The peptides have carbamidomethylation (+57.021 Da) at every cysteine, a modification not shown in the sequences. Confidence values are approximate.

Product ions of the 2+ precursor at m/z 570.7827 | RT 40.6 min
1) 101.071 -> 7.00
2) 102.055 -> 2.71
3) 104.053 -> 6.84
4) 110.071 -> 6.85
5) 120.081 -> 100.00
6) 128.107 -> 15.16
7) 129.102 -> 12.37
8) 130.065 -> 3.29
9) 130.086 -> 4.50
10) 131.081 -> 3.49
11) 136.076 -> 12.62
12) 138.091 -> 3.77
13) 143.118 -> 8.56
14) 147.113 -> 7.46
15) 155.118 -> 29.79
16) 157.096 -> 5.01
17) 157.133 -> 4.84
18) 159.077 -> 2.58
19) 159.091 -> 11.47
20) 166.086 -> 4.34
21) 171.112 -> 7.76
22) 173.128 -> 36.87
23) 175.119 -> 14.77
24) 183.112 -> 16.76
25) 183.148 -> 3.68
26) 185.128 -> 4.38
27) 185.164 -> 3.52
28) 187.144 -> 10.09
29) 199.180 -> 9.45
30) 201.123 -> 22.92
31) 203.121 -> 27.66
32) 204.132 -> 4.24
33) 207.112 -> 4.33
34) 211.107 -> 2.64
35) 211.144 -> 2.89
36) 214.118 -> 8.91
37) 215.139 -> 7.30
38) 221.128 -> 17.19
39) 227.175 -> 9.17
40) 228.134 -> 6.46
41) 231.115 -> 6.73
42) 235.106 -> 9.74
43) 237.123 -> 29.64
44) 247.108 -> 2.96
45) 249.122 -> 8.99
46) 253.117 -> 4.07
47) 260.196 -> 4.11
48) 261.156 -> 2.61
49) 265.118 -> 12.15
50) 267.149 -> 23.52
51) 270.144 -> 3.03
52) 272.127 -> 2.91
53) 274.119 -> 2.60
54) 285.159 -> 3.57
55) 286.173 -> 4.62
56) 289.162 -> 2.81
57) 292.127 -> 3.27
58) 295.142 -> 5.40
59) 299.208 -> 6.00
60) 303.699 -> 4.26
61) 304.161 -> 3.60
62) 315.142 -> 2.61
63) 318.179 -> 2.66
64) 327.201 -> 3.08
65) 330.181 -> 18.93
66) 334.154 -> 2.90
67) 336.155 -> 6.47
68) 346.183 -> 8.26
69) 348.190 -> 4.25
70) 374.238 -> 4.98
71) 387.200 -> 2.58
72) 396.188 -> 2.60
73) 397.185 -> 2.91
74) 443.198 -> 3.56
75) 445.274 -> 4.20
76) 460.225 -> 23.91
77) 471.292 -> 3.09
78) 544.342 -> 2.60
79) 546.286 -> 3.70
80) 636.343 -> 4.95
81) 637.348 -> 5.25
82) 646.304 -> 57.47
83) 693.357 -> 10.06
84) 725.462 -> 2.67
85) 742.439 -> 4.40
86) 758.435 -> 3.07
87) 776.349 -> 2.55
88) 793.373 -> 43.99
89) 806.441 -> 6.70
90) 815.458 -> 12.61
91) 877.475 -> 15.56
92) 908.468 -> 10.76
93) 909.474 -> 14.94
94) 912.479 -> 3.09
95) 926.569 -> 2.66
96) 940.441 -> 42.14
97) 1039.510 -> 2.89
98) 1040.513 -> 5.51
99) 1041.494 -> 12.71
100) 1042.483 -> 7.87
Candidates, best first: {"VTFFWNGNR": "99%"}
Formula: C54H73N15O13; Calculated monoisotopic mass: 1139.5512 Da; Precursor mass error: -0.3 ppm; Termini: one end was not made by the enzyme; Order not fixed by the main ion series: none
Peak assignments:
imm. F: 120.081
imm. W: 159.091
a2+: 173.128
y1+: 175.119
b2-H2O+: 183.112
b2+: 201.123
internal TF-CO: 221.128
internal TF: 249.122
internal FF-CO: 267.149
y2+: 289.162
internal FF: 295.142
y5-NH3++: 315.142
b3-H2O+: 330.181
internal FW: 334.154
y3+: 346.183
b3+: 348.190
internal TFF: 396.188
y4-NH3+: 443.198
y4+: 460.225
y5+: 646.304
y6-NH3+: 776.349
y6+: 793.373
y7+: 940.441
y8+: 1041.494

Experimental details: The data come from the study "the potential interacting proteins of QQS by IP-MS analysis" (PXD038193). The sample comes from Arabidopsis thaliana. Experimental condition: material: anthers; time: flower stage 12-15; genotype: QQS overexpression (35S:QQS-Flag); extract: anti-FLAG immunoprecipitation. Digestion enzyme: trypsin. Which instrument and fragmentation? LTQ and HCD.